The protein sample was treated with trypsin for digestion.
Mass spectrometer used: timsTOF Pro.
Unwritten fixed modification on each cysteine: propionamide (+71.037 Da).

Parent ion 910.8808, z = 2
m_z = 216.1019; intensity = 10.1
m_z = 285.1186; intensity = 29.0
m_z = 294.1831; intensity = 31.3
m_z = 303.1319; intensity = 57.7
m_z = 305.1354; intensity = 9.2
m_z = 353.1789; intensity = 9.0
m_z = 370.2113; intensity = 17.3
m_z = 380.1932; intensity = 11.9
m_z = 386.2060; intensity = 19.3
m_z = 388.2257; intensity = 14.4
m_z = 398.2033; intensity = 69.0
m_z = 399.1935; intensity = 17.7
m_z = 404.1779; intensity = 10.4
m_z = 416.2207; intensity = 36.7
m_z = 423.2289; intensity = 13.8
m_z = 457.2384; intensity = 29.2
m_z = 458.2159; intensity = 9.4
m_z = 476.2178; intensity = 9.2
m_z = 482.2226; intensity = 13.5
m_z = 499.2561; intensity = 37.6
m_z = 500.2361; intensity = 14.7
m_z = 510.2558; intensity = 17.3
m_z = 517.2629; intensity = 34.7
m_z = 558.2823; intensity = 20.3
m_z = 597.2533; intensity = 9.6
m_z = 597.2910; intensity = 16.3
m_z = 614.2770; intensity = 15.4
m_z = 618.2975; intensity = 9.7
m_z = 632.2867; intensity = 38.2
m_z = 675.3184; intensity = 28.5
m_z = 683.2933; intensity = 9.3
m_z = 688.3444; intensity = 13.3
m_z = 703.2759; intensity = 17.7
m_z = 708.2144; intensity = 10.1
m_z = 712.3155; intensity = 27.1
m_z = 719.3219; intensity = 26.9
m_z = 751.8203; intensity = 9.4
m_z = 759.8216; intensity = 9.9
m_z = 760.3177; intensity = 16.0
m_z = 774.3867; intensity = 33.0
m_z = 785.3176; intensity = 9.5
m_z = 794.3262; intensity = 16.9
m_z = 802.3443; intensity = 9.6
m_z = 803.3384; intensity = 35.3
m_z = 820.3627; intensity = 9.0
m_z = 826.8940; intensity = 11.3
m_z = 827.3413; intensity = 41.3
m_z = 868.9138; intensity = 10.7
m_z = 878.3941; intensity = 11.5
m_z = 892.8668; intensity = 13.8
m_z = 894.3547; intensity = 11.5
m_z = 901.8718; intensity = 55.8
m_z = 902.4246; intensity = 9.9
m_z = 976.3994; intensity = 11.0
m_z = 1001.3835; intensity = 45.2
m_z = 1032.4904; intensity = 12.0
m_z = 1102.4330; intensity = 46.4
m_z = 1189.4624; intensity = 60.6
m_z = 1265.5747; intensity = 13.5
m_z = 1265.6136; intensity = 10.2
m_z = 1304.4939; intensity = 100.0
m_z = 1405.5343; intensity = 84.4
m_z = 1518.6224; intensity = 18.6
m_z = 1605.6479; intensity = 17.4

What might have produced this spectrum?
TNSLTDSTCDDSSEFK (99%)

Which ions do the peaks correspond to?
1304.4939	y11
1405.5343	y12
398.2033	b4-H2O
1189.4624	y10
303.1319	b3
901.8718	p-H2O²⁺
1102.4330	y9
1001.3835	y8
827.3413	y7
632.2867	b6
499.2561	b5-H2O
416.2207	b4
803.3384	y14²⁺
517.2629	b5
294.1831	y2
285.1186	b3-H2O
712.3155	y6
719.3219	b7
1518.6224	y13
399.1935	b4-NH3
703.2759	y12²⁺
1605.6479	y14
510.2558	y4
794.3262	y14-H2O²⁺
597.2910	y5
760.3177	y13²⁺ M+1
614.2770	b6-H2O
500.2361	b5-NH3
423.2289	y3
976.3994	b9-H2O
216.1019	b2
759.8216	y13²⁺
802.3443	b8-H2O
820.3627	b8

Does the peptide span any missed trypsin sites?
The peptide contains none.

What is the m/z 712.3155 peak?
m/z 712.3155 is assigned as y6, that is, the last 6 residues (DSSEFK), charge 1+.